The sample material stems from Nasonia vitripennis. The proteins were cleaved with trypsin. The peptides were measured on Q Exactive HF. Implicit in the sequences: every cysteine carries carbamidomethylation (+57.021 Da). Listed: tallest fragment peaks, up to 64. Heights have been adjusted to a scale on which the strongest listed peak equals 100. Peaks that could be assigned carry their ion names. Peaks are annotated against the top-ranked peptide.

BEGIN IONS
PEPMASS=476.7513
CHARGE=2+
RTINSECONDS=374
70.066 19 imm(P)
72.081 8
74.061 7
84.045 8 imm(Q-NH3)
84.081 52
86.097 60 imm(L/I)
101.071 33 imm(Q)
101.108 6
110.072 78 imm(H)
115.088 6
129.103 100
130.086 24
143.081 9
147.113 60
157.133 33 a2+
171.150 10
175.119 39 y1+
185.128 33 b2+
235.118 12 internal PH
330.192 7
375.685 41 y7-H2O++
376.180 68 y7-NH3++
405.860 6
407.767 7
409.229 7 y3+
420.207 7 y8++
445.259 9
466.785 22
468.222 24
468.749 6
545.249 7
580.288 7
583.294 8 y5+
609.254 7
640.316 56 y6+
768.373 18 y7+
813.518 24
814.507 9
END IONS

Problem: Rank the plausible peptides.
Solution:
* LAQGSSPHR	confident